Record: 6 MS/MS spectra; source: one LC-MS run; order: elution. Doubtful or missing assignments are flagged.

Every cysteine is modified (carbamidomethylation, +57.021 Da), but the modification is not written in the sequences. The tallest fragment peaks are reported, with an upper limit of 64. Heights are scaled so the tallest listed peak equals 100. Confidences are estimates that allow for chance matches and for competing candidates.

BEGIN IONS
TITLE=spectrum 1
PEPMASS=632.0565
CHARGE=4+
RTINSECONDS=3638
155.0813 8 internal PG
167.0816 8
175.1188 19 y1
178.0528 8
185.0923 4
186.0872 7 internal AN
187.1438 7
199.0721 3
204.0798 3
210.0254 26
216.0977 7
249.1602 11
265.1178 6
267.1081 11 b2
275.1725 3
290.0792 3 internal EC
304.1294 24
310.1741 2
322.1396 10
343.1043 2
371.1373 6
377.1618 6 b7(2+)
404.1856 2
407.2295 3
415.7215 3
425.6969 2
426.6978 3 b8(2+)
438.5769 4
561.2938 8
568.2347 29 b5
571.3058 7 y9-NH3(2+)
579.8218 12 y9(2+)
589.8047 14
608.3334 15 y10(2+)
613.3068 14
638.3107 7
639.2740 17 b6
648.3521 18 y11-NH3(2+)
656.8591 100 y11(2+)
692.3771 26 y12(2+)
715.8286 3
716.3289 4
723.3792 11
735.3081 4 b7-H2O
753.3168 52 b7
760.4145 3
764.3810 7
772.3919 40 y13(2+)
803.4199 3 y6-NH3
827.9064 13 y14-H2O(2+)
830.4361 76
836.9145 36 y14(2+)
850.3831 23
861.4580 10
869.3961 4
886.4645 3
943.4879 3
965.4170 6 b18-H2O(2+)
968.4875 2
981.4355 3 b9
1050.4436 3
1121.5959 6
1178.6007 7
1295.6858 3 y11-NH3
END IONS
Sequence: HETAEANVECAPGPLQNEVFRR picked at isotope +1
Assignment confidence: 0.99
Modified residues: only the fixed ones
Calculated monoisotopic mass: 2523.1925 Da
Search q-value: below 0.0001
Stretches of unproven order: H1-E2, T3-E5, P14-R21

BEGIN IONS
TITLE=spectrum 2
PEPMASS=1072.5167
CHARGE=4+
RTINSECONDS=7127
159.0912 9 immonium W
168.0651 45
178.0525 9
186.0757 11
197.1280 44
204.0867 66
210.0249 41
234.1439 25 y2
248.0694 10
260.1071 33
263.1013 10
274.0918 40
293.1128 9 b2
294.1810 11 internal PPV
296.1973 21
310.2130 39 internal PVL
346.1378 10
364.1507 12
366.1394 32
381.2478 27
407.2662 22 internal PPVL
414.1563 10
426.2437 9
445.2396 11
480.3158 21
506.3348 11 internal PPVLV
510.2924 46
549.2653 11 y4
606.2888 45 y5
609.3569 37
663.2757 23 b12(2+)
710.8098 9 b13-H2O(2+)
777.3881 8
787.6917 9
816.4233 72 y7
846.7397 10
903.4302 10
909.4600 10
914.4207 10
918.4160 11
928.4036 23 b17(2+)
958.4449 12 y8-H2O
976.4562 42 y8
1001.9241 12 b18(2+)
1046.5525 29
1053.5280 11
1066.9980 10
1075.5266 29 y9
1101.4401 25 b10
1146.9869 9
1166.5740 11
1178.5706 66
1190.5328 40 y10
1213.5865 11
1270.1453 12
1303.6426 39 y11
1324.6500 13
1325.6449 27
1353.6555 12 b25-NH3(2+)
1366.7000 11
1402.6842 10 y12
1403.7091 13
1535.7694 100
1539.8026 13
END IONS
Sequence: YEGGHDVEVDHSLCSGLFKPPVLVSCVIDVCPIGWESK picked at isotope +2
Assignment confidence: 0.90
Modified residues: only the fixed ones
Calculated monoisotopic mass: 4284.0330 Da
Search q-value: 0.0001
Stretches of unproven order: Y1-E2, G3-D10, H11-S12, L13-L17, K19-C26, P32-I33, W35-E36, S37-K38

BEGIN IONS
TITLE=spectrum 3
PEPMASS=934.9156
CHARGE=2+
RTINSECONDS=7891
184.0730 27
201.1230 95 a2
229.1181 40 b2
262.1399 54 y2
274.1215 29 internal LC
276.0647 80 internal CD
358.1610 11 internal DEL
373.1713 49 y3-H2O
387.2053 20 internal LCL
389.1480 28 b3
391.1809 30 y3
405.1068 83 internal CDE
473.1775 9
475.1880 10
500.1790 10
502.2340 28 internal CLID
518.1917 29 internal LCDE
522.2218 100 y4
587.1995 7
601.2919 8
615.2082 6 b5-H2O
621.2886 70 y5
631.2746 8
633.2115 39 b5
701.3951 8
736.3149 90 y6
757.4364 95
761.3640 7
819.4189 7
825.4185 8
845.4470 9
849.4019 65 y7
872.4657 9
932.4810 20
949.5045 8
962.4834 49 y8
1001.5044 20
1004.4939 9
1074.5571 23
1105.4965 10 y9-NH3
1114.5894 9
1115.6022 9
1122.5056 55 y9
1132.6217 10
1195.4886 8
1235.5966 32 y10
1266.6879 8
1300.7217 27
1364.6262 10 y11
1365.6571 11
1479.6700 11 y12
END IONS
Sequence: DLCDELCLIDVMEDK picked at isotope +1
Assignment confidence: 0.99
Modified residues: only the fixed ones
Calculated monoisotopic mass: 1866.8049 Da
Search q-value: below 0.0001
Stretches of unproven order: D1-L2, D14-K15

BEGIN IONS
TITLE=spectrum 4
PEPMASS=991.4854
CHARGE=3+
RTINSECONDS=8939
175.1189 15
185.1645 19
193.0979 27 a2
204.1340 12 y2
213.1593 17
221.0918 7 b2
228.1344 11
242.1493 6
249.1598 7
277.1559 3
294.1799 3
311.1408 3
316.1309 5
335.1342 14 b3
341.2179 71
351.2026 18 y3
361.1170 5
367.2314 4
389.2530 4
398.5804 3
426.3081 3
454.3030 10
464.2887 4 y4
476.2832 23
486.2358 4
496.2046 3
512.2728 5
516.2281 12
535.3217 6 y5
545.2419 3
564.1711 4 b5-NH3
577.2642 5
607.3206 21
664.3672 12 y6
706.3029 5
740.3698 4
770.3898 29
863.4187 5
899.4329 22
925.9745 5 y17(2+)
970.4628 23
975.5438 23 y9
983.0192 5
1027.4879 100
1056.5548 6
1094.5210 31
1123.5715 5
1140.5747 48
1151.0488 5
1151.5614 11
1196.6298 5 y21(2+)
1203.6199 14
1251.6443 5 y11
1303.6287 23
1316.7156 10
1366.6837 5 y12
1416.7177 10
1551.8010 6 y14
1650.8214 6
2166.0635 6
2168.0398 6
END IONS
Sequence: GYNMDIWEIGIEGKDFEPTIEALFGK
Assignment confidence: 0.99
Modified residues: none
Calculated monoisotopic mass: 2971.4314 Da
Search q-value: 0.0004
Stretches of unproven order: G1-Y2, M4-D5, I6-I9, G10-E12, G13-K14, F16-E17, P18-I20, G25-K26

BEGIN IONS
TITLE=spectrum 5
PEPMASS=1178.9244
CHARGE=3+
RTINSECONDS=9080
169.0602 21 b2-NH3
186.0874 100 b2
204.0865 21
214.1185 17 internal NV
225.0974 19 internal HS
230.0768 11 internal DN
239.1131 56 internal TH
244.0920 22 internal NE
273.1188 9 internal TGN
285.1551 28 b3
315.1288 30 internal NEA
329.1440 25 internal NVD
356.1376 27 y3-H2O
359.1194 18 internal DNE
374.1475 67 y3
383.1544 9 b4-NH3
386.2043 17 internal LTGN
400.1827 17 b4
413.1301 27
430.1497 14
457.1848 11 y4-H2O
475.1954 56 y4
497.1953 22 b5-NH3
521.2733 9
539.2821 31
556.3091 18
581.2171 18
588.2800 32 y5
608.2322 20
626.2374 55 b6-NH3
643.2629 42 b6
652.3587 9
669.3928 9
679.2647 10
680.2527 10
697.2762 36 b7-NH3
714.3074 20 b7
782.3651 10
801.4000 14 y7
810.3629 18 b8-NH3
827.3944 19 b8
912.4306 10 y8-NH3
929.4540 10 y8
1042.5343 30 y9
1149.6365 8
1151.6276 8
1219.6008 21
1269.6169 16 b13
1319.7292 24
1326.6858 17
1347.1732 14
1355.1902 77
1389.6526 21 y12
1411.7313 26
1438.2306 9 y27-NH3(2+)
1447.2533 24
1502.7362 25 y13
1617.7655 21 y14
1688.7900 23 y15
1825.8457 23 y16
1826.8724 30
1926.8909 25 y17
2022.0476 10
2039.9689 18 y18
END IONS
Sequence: ANVDNEALGLTGNIILTHADLTMDIQNVITHSM
Assignment confidence: 0.99
Modified residues: none
Calculated monoisotopic mass: 3533.7494 Da
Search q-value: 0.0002
Stretches of unproven order: A1-N2, N5-E6, G9-N13, T22-D24, N27-V28, H31-M33

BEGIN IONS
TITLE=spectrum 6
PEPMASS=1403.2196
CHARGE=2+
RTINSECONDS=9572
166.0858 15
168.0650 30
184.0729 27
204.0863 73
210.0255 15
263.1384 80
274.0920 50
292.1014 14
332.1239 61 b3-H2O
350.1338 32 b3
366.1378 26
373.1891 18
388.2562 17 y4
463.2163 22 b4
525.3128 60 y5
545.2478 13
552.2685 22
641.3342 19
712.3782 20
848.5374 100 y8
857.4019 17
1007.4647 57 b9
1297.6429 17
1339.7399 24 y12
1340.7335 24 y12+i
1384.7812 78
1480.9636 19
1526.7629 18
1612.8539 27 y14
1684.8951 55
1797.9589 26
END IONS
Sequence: DSFISTENLLASWGFWTPLLHGLAK picked at isotope +2
Assignment confidence: 0.80
Also possible: DSFISTEN[Deamidated]LLASWGFWTPLLHGLAK picked at isotope +1 (0.05)
A deamidated peptide is hard to tell from a heavier isotope of the unmodified one.

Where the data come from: The biological material was derived from Salmo salar. Conditions of this sample: material: blood plasma. The protease here was trypsin. Data were collected on Q Exactive.